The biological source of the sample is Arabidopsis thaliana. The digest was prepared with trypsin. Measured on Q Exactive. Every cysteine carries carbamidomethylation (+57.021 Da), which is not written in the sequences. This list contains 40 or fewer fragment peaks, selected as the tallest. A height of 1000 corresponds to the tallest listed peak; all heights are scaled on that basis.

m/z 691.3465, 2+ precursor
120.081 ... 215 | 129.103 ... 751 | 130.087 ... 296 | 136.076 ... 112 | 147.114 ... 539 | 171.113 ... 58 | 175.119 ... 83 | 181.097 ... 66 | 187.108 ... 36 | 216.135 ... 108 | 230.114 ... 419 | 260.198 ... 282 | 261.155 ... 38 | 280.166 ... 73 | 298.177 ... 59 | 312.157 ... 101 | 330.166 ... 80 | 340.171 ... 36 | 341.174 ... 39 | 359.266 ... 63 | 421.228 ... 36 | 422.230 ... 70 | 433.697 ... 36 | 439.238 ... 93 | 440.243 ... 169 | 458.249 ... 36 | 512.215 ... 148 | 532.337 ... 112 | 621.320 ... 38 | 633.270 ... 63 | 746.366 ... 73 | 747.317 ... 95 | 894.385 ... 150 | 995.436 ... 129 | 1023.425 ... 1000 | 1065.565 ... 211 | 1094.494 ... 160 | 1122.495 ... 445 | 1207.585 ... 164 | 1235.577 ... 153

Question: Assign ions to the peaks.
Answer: 1023.425: b9, 129.103: y1-H2O, 147.114: y1, 1122.495: b10, 130.087: y1-NH3, 260.198: y2, 120.081: F immonium, 1207.585: a11, 1094.494: a10, 1235.577: b11, 894.385: b8, 512.215: b9 2+, 995.436: a9, 747.317: b7, 633.270: b5, 359.266: y3

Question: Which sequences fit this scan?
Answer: SMREEGGFEVIK
Confidence: near certain
Other candidates: nothing close

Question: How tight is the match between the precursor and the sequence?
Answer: Calc. m/z 691.3427, error +5.6 ppm.

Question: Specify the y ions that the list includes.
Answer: y1, y2 and y3.